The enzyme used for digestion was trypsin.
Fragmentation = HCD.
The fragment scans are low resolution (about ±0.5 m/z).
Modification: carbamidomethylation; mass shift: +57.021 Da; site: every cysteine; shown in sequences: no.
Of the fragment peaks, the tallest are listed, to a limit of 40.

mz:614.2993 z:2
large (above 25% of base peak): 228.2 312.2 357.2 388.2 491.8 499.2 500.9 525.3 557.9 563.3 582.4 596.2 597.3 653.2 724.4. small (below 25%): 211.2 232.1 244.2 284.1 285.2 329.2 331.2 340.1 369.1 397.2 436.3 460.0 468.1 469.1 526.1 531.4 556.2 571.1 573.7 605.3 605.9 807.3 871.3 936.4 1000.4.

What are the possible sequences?
LNEM(+15.99)AGAHGVGR
Confidence: 0.99

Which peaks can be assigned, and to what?
- 232.1: y2
- 331.2: y3
- 388.2: y4
- 525.3: y5
- 596.2: y6
- 653.2: y7
- 724.4: y8
- 871.3: y9
- 436.3: y9++
- 1000.4: y10
- 500.9: y10++
- 557.9: y11++
- 228.2: b2
- 357.2: b3
- 499.2: b10++
- 491.8: y10-H2O++
- 211.2: b2-NH3
- 340.1: b3-NH3
- 329.2: a3
- 605.3: p-H2O++
- 526.1: y5 isotope
- 597.3: y6 isotope